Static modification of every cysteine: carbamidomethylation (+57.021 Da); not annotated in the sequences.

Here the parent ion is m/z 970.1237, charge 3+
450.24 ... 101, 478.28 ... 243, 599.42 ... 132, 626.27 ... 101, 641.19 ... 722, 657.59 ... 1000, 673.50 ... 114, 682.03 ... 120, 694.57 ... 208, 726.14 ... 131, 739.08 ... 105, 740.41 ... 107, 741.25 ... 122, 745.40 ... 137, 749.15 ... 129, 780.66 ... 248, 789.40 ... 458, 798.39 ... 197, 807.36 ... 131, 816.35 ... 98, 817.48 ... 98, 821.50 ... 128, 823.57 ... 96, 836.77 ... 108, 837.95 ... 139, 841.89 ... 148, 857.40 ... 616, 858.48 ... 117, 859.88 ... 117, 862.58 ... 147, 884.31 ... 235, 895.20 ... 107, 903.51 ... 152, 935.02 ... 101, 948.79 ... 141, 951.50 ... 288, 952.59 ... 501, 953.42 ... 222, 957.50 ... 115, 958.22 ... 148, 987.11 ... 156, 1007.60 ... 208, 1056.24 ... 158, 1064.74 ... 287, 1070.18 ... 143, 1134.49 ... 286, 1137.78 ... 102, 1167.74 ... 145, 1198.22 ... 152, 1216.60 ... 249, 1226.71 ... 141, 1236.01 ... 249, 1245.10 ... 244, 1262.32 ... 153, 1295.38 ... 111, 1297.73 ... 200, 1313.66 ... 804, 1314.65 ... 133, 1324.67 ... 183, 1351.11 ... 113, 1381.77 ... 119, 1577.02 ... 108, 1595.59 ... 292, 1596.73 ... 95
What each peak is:
- y4, 478.28
- y5 +Y, 641.19
- y7 +SE, 857.40
- y10 +VFL, 1216.60
- y11 +P, 1313.66
- y11^2+, 657.59
- y18^2+, 1007.60
- b9, 952.59
- b14^2+, 749.15
- b15^2+ +V, 798.39
- b20^2+, 1070.18
- b21^2+ +E, 1134.49
- b24^2+ +YGC, 1324.67
- b25^2+ +N, 1381.77
- b15-18^2+, 789.40
- b16-18^2+, 837.95
- b9 M+1, 953.42
- y11 M+1, 1314.65
Suggested sequence: SSYDDLVDGLKDTSVPVFLSEYGCNK
Match probability: 0.99
Mods: only the fixed ones
Error: +0.3 ppm
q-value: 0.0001
Precursor neutral mass: 2907.349 Da
Order not shown by the fragments: S1-D8, L10-S14, V17-L19, G23-C24

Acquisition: Species sampled: Verticillium longisporum. Sample conditions: strain: Vl43; material: culture supernatant (exoproteome); medium: simulated xylem medium; time: 4 days in test medium after 4 days pre-culture. The proteins had been digested by trypsin. Fragmentation was carried out by CID, with LTQ Orbitrap Velos as the instrument. The fragment scans are low resolution (about ±0.5 m/z).